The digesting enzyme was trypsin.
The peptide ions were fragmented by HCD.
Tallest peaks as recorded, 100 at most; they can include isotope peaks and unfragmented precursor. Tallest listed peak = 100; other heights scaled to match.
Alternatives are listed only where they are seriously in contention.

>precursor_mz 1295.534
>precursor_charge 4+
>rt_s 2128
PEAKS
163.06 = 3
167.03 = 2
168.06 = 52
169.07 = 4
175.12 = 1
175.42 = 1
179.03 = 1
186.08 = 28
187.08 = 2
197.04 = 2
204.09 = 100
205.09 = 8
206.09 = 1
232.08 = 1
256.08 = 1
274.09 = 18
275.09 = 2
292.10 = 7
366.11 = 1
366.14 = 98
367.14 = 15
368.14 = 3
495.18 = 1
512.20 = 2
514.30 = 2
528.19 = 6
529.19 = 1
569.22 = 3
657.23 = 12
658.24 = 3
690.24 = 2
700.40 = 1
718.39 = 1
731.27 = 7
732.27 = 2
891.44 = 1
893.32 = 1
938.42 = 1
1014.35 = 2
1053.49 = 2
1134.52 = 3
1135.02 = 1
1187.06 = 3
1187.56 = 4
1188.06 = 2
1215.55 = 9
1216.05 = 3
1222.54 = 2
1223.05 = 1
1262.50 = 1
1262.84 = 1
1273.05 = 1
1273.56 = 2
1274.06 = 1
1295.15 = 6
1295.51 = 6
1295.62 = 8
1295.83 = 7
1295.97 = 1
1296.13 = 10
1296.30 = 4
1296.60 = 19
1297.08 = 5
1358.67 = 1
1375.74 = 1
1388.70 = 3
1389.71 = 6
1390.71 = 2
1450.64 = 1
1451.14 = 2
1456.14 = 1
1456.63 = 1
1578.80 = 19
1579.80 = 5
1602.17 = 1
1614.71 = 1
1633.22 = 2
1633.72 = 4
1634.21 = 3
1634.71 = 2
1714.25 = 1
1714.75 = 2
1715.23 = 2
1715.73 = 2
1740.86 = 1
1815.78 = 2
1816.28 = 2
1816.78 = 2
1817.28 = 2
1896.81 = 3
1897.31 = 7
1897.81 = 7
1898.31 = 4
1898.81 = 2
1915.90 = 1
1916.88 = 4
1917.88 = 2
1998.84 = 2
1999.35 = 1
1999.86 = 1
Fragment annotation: nothing assigned
Candidate sequences: unidentified